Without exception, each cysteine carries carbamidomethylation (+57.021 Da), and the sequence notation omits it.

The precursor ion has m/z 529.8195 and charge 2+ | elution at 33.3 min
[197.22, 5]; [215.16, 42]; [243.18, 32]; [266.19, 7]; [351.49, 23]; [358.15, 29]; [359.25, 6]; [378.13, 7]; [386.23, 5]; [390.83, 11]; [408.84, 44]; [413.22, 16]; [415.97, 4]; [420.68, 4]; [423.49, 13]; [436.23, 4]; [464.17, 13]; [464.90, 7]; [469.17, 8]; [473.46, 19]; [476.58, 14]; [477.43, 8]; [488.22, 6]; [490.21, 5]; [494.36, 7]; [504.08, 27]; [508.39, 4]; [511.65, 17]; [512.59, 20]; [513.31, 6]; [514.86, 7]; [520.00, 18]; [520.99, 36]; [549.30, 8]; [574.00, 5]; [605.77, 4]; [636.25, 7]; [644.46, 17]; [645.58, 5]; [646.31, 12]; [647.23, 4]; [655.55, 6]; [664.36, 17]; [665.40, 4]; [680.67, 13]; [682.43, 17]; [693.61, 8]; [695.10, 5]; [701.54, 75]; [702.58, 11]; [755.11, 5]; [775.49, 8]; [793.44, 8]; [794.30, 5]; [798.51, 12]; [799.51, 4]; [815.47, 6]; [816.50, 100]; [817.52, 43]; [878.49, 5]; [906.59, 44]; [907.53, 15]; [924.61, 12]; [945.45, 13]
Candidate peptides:
- LEDGPK[Label:13C(6)]FLK[Label:13C(6)] | 99%
Mods: a heavy SILAC label on K6 and a heavy SILAC label on K9
Theoretical neutral mass: 1057.6211 Da
Share of listed intensity explained: 65%
Cleavages seen: 7 of 8
From protein: Elongation factor 1-alpha 1 (Eef1a1, P10126)
Protein positions: 387-395
Species: Mus musculus
Order not fixed by the main ion series: P5-K6
Peak annotations: a2 (215.16), b2 (243.18), y2 (266.19), y6²⁺ (351.49), b3 (358.15), b3 13C (359.25), y7²⁺ (408.84), y3 (413.22), y8²⁺ (473.46), b5-H2O (494.36), prec-H2O²⁺ (520.99), y5 (644.46), y5 13C (645.58), b6 (646.31), b6 13C (647.23), y6 (701.54), y6 13C (702.58), b7-H2O (775.49), b7 (793.44), b7 13C (794.30), y7-H2O (798.51), y7 (816.50), y7 13C (817.52), a8 (878.49), b8 (906.59), b8 13C (907.53), y8 (945.45)

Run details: The specimen is from Mus musculus. Bone/cartilage: DTT/IAA, 4 M GuHCl, trypsin; plasma and cryomilled skin: urea/SDS extraction, methanol/chloroform precipitation, trypsin; C18 SPE. Nano-LC (50 cm EASY-Spray, 60 min gradient) on Orbitrap Fusion Lumos or Q Exactive HF. Recorded for this sample: treatment: pulsed SILAC heavy lysine diet. enzyme=trypsin. Fragmentation was done with CID. The fragment scans are low resolution (about ±0.5 m/z).